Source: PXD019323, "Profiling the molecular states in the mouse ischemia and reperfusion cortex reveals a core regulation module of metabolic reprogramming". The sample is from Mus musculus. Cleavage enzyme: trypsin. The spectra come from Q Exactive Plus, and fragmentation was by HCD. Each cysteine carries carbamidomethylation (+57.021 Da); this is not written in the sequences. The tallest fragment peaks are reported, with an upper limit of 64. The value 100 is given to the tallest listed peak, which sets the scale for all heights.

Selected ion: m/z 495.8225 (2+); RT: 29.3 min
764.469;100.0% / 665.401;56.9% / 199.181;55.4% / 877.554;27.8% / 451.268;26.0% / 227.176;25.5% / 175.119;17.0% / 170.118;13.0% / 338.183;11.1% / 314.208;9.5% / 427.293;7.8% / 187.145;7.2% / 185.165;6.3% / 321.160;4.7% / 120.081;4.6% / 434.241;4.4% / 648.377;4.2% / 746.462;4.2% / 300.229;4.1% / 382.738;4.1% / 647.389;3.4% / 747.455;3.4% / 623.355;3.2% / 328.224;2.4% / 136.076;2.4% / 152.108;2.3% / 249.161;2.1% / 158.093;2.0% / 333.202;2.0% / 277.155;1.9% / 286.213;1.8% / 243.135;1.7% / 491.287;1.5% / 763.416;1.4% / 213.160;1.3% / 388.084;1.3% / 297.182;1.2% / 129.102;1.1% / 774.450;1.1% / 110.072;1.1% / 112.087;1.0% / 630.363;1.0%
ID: LLVK(hib)LYR
Posterior probability: 0.90
Not ruled out: none
Calculated mass: 989.6274 Da
Precursor mass error: +3.1 ppm
Matched intensity: 89%
Species: Mus musculus
Measured neutral mass: 989.630 Da
Order taken from the database: none
Interpreted peaks: Imm-R-NH3 112.087, Imm-Y 136.076, y1-NH3 158.093, y1 175.119, internal LV-CO 185.165, a2 199.181, internal LV 213.160, b2 227.176, internal LY-CO 249.161, internal LY 277.155, internal VK(hib)-CO 286.213, internal K(hib)L-CO 300.229, internal VK(hib) 314.208, y2-NH3 321.160, internal K(hib)L 328.224, y4²⁺ 333.202, y2 338.183, y5²⁺ 382.738, internal LVK(hib) 427.293, y3-NH3 434.241, y3 451.268, internal K(hib)LY 491.287, y4-H2O 647.389, y4-NH3 648.377, y4 665.401, y5 764.469, y6 877.554